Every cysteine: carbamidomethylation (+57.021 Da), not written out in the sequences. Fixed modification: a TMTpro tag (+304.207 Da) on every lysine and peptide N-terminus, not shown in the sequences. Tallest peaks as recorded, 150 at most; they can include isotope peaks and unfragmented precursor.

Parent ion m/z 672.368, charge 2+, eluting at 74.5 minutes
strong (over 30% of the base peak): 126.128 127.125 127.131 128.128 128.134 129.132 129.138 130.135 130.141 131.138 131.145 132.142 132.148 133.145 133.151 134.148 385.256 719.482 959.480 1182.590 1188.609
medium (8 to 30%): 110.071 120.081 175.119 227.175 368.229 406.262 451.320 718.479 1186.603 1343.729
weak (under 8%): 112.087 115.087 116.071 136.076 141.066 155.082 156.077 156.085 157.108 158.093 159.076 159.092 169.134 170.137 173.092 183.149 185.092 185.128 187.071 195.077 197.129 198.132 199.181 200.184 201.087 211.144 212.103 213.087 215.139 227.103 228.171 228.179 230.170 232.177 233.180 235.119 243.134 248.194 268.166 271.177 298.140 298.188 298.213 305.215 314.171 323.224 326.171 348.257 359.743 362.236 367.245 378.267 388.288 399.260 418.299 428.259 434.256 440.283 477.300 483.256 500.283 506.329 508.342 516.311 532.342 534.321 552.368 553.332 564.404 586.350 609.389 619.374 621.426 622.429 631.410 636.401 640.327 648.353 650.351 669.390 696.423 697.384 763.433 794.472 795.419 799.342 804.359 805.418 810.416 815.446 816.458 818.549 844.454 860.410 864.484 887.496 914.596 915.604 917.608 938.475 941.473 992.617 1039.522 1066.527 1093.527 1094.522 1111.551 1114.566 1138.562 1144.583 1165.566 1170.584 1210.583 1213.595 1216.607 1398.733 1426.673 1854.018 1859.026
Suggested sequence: TQYFDPLR, high
Elemental formula: C56[13C]7H95N13[15N]2O17; Monoisotopic mass: 1342.7206 Da; Explained intensity: 67%; Taxon: Rattus norvegicus
Explained peaks: 112.087 (imm R-17); 120.081 (imm F); 126.128 (reporter); 127.125 (reporter); 127.131 (reporter); 128.128 (reporter); 128.134 (reporter); 129.132 (reporter); 129.138 (reporter); 130.135 (reporter); 130.141 (reporter); 131.138 (reporter); 131.145 (reporter); 132.142 (reporter); 132.148 (reporter); 133.145 (reporter); 133.151 (reporter); 134.148 (reporter); 136.076 (imm Y); 157.108 (y1-18); 158.093 (y1-17); 175.119 (y1); 271.177 (y2-17); 305.215 (tag ion); 326.171 (int DPL); 367.245 (y3-18); 368.229 (y3-17); 378.267 (a1); 385.256 (y3); 406.262 (b1); 483.256 (y4-17); 500.283 (y4); 506.329 (a2); 516.311 (b2-18); 534.321 (b2); 669.390 (a3); 697.384 (b3); 810.416 (y6); 816.458 (a4); 844.454 (b4); 938.475 (y7); 941.473 (b5-18); 959.480 (b5); 1343.729 (parent)

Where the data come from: Sample source (organism): Rattus norvegicus. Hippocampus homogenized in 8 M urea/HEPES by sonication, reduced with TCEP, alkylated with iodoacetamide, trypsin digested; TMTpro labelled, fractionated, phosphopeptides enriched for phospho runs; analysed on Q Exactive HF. Sample details: material: hippocampus; time: young adult (8 weeks old at start); tmt mix: ethanol gavage and water gavage rats; fraction: 3. Digested with trypsin. MS/MS acquired on Q Exactive HF.